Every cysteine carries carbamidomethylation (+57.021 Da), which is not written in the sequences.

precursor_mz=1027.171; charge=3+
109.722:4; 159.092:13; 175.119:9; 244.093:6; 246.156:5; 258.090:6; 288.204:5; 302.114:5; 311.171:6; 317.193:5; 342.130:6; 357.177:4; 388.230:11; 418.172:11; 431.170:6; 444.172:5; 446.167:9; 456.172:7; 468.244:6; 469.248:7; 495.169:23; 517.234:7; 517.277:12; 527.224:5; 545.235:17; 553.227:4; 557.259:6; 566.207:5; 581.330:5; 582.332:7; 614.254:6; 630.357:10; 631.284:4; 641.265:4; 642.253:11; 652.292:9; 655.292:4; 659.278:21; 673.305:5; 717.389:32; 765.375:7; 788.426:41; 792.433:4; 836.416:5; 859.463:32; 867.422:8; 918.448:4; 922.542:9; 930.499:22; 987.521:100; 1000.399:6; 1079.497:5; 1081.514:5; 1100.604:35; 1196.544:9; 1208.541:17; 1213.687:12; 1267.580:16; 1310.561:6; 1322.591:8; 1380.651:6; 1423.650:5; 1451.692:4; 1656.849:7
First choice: GSDWVNPEDPNVIAENELLGAAASIEAAAR
Estimated confidence: high
PTMs: none | Monoisotopic mass: 3078.4894 Da | Intensity explained: 70% | Bonds covered: 19 of 29 | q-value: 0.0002 | Protein: Talin-2-like (LOC116304195, A0A6P8IU60)
Labelled peaks: 159.09: imm. W, 175.12: y1, 244.09: EN internal, 246.16: y2, 302.11: DW internal, 311.17: VNP internal, 317.19: y3, 342.13: PED internal, 357.18: NEL internal, 388.23: y4, 418.17: a4, 444.17: AENE internal, 446.17: b4, 456.17: NPED internal, 517.28: y5, 527.22: b5-18, 545.24: b5, 553.23: PEDPN internal, 630.36: y6, 631.28: a6, 641.27: b6-18, 642.25: b6-17, 652.29: PEDPNV internal, 659.28: b6, 717.39: y7, 788.43: y8, 859.46: y9, 930.50: y10, 987.52: y11, 1000.40: b9, 1100.60: y12, 1213.69: y13, 1310.56: b12, 1423.65: b13, 1656.85: y17

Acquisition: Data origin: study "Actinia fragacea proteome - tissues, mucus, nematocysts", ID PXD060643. Sampled organism(s): Actinia fragacea. Sample details: extract: SDT buffer protein extract, trypsin digest. Proteolytic enzyme: trypsin. Instrument: Q Exactive HF, HCD.